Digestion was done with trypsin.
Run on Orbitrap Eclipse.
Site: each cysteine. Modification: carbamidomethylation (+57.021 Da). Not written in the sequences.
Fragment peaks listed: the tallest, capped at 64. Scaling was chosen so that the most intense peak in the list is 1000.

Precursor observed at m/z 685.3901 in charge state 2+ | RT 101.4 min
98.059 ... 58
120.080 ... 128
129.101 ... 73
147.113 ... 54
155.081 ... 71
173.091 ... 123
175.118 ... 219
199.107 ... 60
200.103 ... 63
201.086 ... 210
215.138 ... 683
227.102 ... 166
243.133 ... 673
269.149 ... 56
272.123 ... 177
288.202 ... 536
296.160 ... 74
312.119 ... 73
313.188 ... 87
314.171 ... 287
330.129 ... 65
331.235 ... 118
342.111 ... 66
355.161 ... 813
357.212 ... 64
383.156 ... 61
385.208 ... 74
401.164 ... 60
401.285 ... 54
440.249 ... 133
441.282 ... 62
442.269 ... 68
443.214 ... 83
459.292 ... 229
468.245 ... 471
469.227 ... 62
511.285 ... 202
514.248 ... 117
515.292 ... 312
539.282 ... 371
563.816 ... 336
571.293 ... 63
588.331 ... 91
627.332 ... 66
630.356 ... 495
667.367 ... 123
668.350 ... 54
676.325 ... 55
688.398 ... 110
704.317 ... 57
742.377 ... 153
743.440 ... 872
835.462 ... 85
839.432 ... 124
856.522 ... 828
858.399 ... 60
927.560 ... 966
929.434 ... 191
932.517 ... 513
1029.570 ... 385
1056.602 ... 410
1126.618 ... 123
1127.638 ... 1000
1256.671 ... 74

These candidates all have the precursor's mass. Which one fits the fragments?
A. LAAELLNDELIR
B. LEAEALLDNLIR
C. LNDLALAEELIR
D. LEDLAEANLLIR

Choose B, LEAEALLDNLIR.

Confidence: 99%
Peak identities: 173.091 (int EA-CO), 175.118 (y1+), 201.086 (int EA), 215.138 (a2+), 243.133 (b2+), 272.123 (int AEA), 288.202 (y2+), 296.160 (b3-H2O+), 312.119 (int EAE-H2O), 314.171 (b3+), 330.129 (int EAE), 385.208 (int AEAL), 401.164 (int EAEA), 401.285 (y3+), 443.214 (b4+), 514.248 (b5+), 627.332 (b6+), 630.356 (y5+), 743.440 (y6+), 856.522 (y7+), 927.560 (y8+), 1056.602 (y9+), 1127.638 (y10+), 1256.671 (y11+)